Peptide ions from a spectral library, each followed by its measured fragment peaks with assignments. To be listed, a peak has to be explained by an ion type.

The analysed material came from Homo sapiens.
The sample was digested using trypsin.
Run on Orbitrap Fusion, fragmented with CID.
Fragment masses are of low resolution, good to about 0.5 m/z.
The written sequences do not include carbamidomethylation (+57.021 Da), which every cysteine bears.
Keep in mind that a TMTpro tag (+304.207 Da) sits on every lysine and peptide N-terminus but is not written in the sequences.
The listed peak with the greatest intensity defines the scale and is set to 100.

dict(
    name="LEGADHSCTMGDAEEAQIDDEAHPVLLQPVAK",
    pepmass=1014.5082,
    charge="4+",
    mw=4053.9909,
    ms2=[
    (451.30,19,"y1"),
    (507.80,23,"b7++"),
    (522.37,24,"y2"),
    (718.57,100,"y4"),
    (719.48,50,"y4 13C"),
    (825.67,22,"b13++"),
    (846.47,13,"y5"),
    (889.73,21,"b14++"),
    (930.09,27,"b23+++"),
    (954.29,22,"b15++"),
    (975.24,24,"y15++"),
    (990.05,40,"b16++"),
    (1039.40,17,"y16++"),
    (1053.91,18,"b17++"),
    (1070.86,60,"b27+++"),
    (1074.83,37,"y17++"),
    (1110.57,14,"b18++"),
    (1178.94,25,"b30+++"),
    (1268.80,31,"y9"),
    (1269.83,25,"y9 13C"),
    (1297.14,16,"y21++"),
    (1669.45,17,"b28++")
]
)
Conf.: very high, 99%

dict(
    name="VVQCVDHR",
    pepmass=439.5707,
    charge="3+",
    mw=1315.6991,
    ms2=[
    (175.10,17,"y1"),
    (312.20,50,"y2"),
    (376.29,27,"a1"),
    (396.27,17,"b4++"),
    (404.23,100,"b1"),
    (405.04,23,"b1 13C"),
    (427.18,70,"y3"),
    (503.39,86,"b2 or b6++"),
    (526.32,52,"y4"),
    (572.09,29,"b7++"),
    (631.42,37,"b3"),
    (686.32,54,"y5"),
    (687.32,21,"y5 13C")
]
)
Conf.: very high, 99%

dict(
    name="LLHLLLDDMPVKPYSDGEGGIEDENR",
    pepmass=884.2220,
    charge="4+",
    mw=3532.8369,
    ms2=[
    (334.80,12,"b3++"),
    (391.41,20,"b4++"),
    (418.33,8,"y3 or b1"),
    (447.86,14,"b5++"),
    (504.55,10,"b6++"),
    (531.45,11,"b2"),
    (562.13,14,"b7++"),
    (619.40,59,"b8++"),
    (668.45,8,"b3"),
    (685.08,43,"b9++"),
    (722.98,19,"y17+++"),
    (769.38,11,"y14++"),
    (839.92,13,"b17+++"),
    (872.55,8,"y8-NH3"),
    (985.52,5,"y15++"),
    (999.04,8,"b12++"),
    (1035.42,4,"y16++"),
    (1075.51,11,"y10"),
    (1082.84,10,"b24+++"),
    (1083.83,100,"y17++"),
    (1149.41,18,"y18++"),
    (1206.92,12,"y19++"),
    (1264.37,26,"y20++"),
    (1321.10,18,"y21++"),
    (1368.92,7,"b9"),
    (1377.53,11,"y22++"),
    (1537.74,16,"y14"),
    (1538.69,11,"y14 13C")
]
)
Conf.: very high, 99%